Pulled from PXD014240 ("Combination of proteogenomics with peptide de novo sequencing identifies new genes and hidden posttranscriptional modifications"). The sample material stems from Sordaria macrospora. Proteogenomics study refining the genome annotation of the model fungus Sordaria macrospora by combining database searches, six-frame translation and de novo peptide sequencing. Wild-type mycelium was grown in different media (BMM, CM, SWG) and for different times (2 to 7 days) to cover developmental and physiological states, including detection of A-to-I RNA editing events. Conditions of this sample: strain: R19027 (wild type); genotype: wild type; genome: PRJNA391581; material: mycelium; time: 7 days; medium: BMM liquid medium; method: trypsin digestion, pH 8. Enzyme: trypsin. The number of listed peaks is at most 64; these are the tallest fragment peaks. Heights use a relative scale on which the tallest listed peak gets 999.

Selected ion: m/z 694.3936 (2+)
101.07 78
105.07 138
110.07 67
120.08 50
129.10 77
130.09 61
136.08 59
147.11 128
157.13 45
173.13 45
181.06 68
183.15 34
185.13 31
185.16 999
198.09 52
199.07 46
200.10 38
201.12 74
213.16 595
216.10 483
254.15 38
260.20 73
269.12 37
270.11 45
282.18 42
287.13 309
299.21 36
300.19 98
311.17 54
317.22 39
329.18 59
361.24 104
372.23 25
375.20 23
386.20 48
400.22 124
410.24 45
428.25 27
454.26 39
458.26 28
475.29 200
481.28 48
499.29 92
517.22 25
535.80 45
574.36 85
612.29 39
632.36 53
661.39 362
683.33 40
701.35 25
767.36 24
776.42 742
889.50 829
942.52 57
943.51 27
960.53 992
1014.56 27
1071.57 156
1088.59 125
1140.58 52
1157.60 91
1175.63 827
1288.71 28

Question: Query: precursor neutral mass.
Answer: 1386.773 Da, i.e. (m/z − 1.00728) × 2.

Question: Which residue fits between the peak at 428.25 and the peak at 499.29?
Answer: They sit 71.04 apart, and that matches alanine (A) (residue mass 71.04).

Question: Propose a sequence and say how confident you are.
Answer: VLSQALDSVNTLK [0.99]

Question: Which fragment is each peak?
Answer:
- y1-H2O, 129.10
- y1-NH3, 130.09
- y1, 147.11
- int. AL-CO, 157.13
- int. LS-CO, 173.13
- int. AL, 185.13
- a2, 185.16
- int. SQ-H2O, 198.09
- int. QA, 200.10
- int. LS, 201.12
- b2, 213.16
- int. SQ, 216.10
- y2, 260.20
- int. SQA-H2O, 269.12
- b3-H2O, 282.18
- int. SQA, 287.13
- b3, 300.19
- int. LSQ-H2O, 311.17
- int. LSQ, 329.18
- y3, 361.24
- int. LSQA, 400.22
- b4-H2O, 410.24
- b4, 428.25
- y4-NH3, 458.26
- y4, 475.29
- b5-H2O, 481.28
- b5, 499.29
- y10-H2O²⁺, 535.80
- y5, 574.36
- y6, 661.39
- y7, 776.42
- y8, 889.50
- y9-NH3, 943.51
- y9, 960.53
- y10-NH3, 1071.57
- y10, 1088.59
- y11, 1175.63
- y12, 1288.71

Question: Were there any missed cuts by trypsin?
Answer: It has none.

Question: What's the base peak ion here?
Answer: The ion a2 gives the peak at m/z 185.16; it corresponds to the first 2 residues (VL), charge 1+, minus CO.

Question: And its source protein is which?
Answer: Leukotriene A-4 hydrolase homolog (SMACR_09169, A0A8S9A0X3), residues 747 to 759.